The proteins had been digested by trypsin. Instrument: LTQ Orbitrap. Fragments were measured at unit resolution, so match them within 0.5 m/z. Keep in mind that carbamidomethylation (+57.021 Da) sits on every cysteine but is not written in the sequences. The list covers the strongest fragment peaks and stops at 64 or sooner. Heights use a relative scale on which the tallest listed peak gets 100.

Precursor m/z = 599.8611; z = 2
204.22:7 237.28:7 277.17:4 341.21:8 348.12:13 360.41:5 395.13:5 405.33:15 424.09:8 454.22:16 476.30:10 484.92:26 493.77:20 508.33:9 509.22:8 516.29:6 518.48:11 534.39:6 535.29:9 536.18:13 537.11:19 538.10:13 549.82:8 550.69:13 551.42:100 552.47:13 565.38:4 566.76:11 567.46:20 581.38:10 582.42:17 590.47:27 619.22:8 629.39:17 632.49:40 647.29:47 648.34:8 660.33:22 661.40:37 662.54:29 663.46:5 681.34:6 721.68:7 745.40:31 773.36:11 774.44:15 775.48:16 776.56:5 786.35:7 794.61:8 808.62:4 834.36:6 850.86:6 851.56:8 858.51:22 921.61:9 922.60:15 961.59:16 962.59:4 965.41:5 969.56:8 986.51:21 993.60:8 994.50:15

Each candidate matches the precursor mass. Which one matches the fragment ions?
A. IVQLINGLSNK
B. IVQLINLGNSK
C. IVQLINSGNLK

B fits best.

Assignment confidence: 99%
Annotated peaks:
ion	m/z
b3	341.21
y3	348.12
y4	405.33
b4	454.22
y9^2+	493.77
y5	518.48
b5	567.46
y6	632.49
b6	681.34
y7	745.40
b7	794.61
b8-NH3	834.36
b8	851.56
y8	858.51
b9	965.41
y9-NH3	969.56
y9	986.51